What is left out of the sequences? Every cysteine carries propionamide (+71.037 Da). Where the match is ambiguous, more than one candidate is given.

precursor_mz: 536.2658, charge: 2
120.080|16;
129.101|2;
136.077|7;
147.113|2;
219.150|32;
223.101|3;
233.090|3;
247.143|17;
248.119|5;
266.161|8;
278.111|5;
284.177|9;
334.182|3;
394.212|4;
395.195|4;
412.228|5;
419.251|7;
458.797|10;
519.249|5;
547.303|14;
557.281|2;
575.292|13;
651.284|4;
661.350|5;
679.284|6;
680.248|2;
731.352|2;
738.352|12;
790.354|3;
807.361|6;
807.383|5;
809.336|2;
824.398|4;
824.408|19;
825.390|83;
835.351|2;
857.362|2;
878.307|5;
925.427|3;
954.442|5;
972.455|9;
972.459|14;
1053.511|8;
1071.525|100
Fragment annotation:
147.113  y1 +K
284.177  y2 +H
412.228  y3 +Q
575.292  y4 +Y
738.352  y5 +Y
825.390  y6 +S
972.455  y7 +F
247.143  b2 +VF
334.182  b3 +S
925.427  b7
129.101  y1-H2O
266.161  y2-H2O
557.281  y4-H2O
807.383  y6-H2O
954.442  y7-H2O
219.150  a2
1071.525  parent
120.080  imm(F)
136.077  imm(Y)
Ranked matches:
1. VFSYYQHK (prob. 99%)
PTMs: none
Chemical formula: C52H70N12O13
Calculated mass: 1070.5185 Da
Mass error: -1.4 ppm
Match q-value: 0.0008
Stretches of unproven order: none

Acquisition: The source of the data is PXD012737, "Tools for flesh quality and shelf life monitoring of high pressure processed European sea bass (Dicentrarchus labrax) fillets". Sample: Dicentrarchus labrax. Sample conditions: run type: pooled QC. Proteolytic enzyme: trypsin. What were the spectra measured on? TripleTOF 5600.